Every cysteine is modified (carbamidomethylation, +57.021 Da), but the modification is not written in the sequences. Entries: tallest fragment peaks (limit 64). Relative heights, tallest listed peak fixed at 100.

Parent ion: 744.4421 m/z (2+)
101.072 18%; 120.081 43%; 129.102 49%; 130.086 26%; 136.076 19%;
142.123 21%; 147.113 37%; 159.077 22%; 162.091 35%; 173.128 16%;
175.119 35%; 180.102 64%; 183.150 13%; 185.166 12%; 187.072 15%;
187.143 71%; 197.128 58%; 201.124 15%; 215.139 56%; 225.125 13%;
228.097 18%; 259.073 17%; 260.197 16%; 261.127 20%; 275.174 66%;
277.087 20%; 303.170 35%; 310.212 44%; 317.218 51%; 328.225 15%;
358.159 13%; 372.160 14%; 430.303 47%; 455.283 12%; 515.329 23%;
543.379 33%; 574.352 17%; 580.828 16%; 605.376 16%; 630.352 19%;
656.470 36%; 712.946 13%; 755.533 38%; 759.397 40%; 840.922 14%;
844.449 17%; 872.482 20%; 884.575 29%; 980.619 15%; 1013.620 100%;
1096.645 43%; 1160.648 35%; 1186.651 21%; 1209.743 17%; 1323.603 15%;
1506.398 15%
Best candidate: LTLM[+15.9949]EEVLLLGLK, 99%
Molecular formula: C68H122N14O20S; Calculated monoisotopic mass: 1486.8681 Da; Matched intensity: 53%; Backbone bonds with an ion: 11 of 12; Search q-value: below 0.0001; Order not shown by the fragments: L1-T2
Ion assignments:
m/z 1013.62: y9
m/z 187.14: a2
m/z 197.13: b2-H2O
m/z 215.14: b2
m/z 317.22: y3
m/z 129.10: y1-H2O
m/z 430.30: y4
m/z 310.21: b3-H2O
m/z 755.53: y7
m/z 147.11: y1
m/z 656.47: y6
m/z 1160.65: y10
m/z 543.38: y5
m/z 884.58: y8
m/z 130.09: y1-NH3
m/z 277.09: internal-M[+15.9949]E
m/z 261.13: internal-LM[+15.9949]
m/z 1209.74: y11-CH4SO
m/z 259.07: internal-M[+15.9949]E-H2O
m/z 260.20: y2
m/z 580.83: y10++
m/z 328.23: b3
m/z 358.16: internal-EEV
m/z 455.28: internal-EVLL

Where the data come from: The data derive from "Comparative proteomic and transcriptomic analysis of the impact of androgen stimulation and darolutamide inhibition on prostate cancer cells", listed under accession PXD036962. Sample organism: Homo sapiens. Sample conditions: strain: VCaP; material: prostate cancer cell line. The protease used was trypsin. The mass spectrometer used was Q Exactive Plus, with HCD as the fragmentation method.